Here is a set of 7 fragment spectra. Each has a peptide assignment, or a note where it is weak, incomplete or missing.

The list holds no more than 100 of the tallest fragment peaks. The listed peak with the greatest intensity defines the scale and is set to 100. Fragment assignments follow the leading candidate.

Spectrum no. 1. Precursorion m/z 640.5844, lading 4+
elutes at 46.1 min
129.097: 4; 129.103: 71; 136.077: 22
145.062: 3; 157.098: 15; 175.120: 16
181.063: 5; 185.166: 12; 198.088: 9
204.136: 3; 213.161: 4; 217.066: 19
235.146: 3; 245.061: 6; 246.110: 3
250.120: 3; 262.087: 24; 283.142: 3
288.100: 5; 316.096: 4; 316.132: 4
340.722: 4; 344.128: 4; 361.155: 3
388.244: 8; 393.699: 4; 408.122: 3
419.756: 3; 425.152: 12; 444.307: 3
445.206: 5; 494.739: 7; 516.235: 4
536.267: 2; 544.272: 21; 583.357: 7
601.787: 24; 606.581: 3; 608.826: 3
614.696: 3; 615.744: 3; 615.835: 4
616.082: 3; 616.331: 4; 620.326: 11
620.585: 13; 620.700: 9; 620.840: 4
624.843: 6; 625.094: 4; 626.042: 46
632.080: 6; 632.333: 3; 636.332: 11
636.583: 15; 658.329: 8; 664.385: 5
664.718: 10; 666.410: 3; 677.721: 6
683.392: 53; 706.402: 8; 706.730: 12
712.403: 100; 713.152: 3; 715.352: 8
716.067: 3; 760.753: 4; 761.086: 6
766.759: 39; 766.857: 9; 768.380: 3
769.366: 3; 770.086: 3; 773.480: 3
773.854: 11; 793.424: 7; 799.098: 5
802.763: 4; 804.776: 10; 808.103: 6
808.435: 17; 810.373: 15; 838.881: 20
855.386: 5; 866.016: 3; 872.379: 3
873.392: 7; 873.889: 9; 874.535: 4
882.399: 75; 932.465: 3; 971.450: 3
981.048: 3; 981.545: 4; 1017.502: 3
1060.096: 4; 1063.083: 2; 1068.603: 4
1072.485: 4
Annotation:
175.120 y1 +R
444.307 y3 +LR
340.722 y5++ +HV
419.756 y7++ +SA
874.535 y15++
583.357 y15+++
626.042 y16+++ +Q
664.385 y17+++ +D
683.392 y18+++ +G
712.403 y19+++ +S
766.759 y20+++ +Y
804.776 y21+++ +N
262.087 b2 +M[+15.9949]N
425.152 b3 +Y
666.410 y11-NH3++
773.480 y13-NH3++
866.016 y15-NH3++
198.088 b2-CH4SO
245.061 b2-NH3
361.155 b3-CH4SO
408.122 b3-NH3
636.332 precursor-NH3++++
136.077 imm. Y
636.583 precursor-NH3++++ isotope
664.718 y17+++ isotope
Putative IDs:
* M[+15.9949]NYSGDQGQTIRQLISAHVLRR 0.99

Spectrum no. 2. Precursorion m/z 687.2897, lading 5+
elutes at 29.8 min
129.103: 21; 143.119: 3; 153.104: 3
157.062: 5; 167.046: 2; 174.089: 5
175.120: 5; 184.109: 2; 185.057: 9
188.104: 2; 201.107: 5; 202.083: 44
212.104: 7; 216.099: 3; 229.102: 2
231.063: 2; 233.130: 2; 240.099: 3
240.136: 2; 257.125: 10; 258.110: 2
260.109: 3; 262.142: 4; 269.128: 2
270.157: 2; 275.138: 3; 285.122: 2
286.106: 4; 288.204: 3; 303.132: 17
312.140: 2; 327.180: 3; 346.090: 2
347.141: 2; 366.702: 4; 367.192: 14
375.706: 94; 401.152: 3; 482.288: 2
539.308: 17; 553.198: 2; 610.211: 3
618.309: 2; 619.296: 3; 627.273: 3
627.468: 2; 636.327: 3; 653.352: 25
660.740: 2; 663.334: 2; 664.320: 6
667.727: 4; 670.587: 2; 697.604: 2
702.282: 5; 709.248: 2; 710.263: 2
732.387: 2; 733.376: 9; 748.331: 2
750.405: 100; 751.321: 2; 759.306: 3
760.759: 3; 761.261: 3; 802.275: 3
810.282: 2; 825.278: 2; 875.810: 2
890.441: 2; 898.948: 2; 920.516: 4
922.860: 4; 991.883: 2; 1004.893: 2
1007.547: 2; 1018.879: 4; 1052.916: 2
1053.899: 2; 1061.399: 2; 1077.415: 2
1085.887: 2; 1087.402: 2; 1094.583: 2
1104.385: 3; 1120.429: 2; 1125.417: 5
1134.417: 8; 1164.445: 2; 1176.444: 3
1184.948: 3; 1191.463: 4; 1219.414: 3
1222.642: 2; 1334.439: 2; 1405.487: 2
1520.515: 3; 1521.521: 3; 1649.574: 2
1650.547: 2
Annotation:
175.120 y1 +R
288.204 y2 +I
482.288 y4 +GH
539.308 y5 +G
270.157 y5++
653.352 y6 +N
327.180 y6++
750.405 y7 +P
375.706 y7++
920.516 y9 +GI
1007.547 y10 +S
1094.583 y11 +S
1222.642 y12 +Q
898.948 y17++
202.083 b2 +SN
303.132 b3 +T
1176.444 b11
1521.521 b14 +DDD
761.261 b14++
233.130 y4-NH3++
636.327 y6-NH3
733.376 y7-NH3
367.192 y7-NH3++
732.387 y14-H2O++
890.441 y17-NH3++
185.057 b2-NH3
285.122 b3-H2O
286.106 b3-NH3
810.282 b15-NH3++
174.089 a2
275.138 a3
184.109 int(PN-CO)
188.104 int(NT-CO)
201.107 int(PM-CO)
212.104 int(PN)
216.099 int(NT)
229.102 int(PM)
231.063 int(DD)
260.109 int(MQ)
269.128 int(PNG)
346.090 int(DDD)
347.141 int(MQS)
401.152 int(PMGD)
Putative IDs:
* SNTPMGDKDDDDDDDADEKMQSSGIPNGGHIR 0.90

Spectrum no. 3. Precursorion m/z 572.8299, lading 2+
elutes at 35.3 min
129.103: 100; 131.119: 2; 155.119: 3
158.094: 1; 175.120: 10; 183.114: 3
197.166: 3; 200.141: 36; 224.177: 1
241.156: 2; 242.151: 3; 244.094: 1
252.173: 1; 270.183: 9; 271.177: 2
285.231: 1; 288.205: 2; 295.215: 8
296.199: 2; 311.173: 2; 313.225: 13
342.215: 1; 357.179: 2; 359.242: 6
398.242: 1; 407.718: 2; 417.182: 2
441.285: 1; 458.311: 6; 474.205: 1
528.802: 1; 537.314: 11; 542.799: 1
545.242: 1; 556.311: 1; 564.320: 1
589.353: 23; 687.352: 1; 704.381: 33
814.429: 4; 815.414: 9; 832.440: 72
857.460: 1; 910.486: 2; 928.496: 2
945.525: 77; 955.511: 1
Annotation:
175.120 y1 +R
288.205 y2 +I
359.242 y3 +A
458.311 y4 +V
589.353 y5 +M
704.381 y6 +D
832.440 y7 +Q
945.525 y8 +I
537.314 y9++ +K
200.141 b2 +AK
313.225 b3 +I
441.285 b4 +Q
556.311 b5 +D
687.352 b6 +M
857.460 b8 +VA
158.094 y1-NH3
271.177 y2-NH3
342.215 y3-NH3
814.429 y7-H2O
815.414 y7-NH3
407.718 y7-H2O++
928.496 y8-NH3
528.802 y9-NH3++
183.114 b2-NH3
295.215 b3-H2O
296.199 b3-NH3
285.231 a3
564.320 precursor-NH3++
242.151 int(IQ)
244.094 int(QD)
357.179 int(IQD)
417.182 int(DMVA)
474.205 int(QDMV)
Putative IDs:
* AKIQDMVAIR 0.99

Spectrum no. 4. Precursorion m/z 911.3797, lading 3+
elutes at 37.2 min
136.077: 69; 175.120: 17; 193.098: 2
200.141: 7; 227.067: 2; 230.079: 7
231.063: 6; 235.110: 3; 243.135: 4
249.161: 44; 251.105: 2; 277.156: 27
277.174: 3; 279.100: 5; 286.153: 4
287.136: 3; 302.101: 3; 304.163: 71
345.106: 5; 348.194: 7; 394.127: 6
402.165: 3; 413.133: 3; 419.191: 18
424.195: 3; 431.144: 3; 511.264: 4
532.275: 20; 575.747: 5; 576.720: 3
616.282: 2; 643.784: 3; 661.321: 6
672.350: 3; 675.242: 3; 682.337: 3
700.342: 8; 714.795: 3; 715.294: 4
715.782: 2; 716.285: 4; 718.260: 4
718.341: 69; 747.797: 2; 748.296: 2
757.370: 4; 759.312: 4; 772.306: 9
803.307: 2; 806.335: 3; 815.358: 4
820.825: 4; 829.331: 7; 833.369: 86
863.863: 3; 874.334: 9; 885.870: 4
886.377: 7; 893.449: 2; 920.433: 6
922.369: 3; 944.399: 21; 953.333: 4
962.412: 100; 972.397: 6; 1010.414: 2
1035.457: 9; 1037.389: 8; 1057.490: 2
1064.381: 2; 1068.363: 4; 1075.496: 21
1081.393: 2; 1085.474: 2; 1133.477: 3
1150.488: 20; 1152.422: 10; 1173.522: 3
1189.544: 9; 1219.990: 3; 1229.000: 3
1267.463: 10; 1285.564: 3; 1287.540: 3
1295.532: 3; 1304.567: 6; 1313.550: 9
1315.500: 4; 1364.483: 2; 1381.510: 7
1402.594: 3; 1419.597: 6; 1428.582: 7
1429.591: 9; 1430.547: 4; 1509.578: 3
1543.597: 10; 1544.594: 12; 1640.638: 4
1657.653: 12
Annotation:
175.120 y1 +R
304.163 y2 +E
419.191 y3 +D
532.275 y4 +I
661.321 y5 +E
718.341 y6 +G
833.369 y7 +D
962.412 y8 +E
1075.496 y9 +L
1189.544 y10 +N
1304.567 y11 +D
1419.597 y12 +D
277.156 b2 +LY
348.194 b3 +A
700.342 b6 +QSH
757.370 b7 +G
920.433 b8 +Y
1035.457 b9 +D
1150.488 b10 +D
575.747 b10++
1313.550 b11 +Y
1428.582 b12 +D
714.795 b12++
1543.597 b13 +D
772.306 b13++
1657.653 b14 +N
829.331 b14++
885.870 b15++ +L
286.153 y2-H2O
287.136 y2-NH3
402.165 y3-NH3
815.358 y7-H2O
944.399 y8-H2O
1057.490 y9-H2O
1287.540 y11-NH3
643.784 y11-H2O++
1219.990 y21-NH3++
682.337 b6-H2O
1295.532 b11-H2O
1640.638 b14-NH3
249.161 a2
672.350 a6
1285.564 a11
230.079 int(DN)
231.063 int(DD)
235.110 int(YA)
243.135 int(LE)
251.105 int(YD-CO)
279.100 int(YD)
302.101 int(EDG)
345.106 int(DDN)
394.127 int(YDD)
424.195 int(AQSH)
431.144 int(EDGE)
136.077 imm. Y
715.294 b12++ isotope
886.377 b15++ isotope
1429.591 b12 isotope
1544.594 b13 isotope
Putative IDs:
* LYAQSHGYDDYDDNLEDGEIDER 0.99

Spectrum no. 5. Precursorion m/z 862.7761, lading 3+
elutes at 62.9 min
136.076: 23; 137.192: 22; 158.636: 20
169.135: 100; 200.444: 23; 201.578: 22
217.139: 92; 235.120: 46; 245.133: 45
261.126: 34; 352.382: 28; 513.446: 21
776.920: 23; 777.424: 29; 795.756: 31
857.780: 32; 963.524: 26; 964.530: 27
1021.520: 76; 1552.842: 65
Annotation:
1021.520 y8
1552.842 y13
776.920 y13++
963.524 y16++ +PYI
245.133 b2 +LM
261.126 y4-NH3++
217.139 a2
235.120 int(PH)
136.076 imm. Y
777.424 y13++ isotope
Putative IDs:
* LMTAEDPYIPHIALPIC[+57.0215]LYNNK 0.60
* something unlisted 0.40

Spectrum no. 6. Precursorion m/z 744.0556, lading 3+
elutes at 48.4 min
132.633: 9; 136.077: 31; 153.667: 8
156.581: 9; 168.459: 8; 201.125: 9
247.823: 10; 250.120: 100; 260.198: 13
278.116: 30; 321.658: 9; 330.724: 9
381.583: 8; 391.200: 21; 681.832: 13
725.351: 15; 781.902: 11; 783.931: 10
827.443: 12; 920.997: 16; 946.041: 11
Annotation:
260.198 y2 +IK
783.931 y14++
827.443 y15++ +S
278.116 b2 +NY
391.200 b3 +L
250.120 a2
201.125 int(LS)
136.077 imm. Y
Putative IDs:
* NYLSVSLSEHHM[+15.9949]ATLASIIK 0.90

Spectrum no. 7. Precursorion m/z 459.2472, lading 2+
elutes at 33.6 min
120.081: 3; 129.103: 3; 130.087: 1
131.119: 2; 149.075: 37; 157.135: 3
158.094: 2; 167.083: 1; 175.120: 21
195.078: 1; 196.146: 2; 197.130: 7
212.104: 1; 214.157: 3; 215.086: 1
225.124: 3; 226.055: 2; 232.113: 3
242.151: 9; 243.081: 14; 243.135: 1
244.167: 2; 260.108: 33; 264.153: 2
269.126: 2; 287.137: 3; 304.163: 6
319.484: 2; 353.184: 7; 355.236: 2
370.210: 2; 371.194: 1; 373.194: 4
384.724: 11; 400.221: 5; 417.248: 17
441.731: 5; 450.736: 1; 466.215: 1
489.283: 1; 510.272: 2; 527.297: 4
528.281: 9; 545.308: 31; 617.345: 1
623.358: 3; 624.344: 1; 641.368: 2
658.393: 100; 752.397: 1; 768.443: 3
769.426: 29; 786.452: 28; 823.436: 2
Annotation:
175.120 y1 +R
417.248 y3 +EI
545.308 y4 +Q
658.393 y5 +L
260.108 b2 +QM
373.194 b3 +L
158.094 y1-NH3
400.221 y3-NH3
527.297 y4-H2O
528.281 y4-NH3
264.153 y4-H2O++
641.368 y5-NH3
243.081 b2-NH3
232.113 a2
450.736 precursor-NH3++
214.157 int(LQ-CO)
225.124 int(EI-H2O)
242.151 int(LQ)
243.135 int(EI)
353.184 int(LQE-H2O)
371.194 int(LQE)
Putative IDs:
* QMLQEIR 0.50
* MAGLQELR 0.10
* something unlisted 0.40

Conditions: Protein cleavage by trypsin. Instrument: Orbitrap Exploris 480, HCD.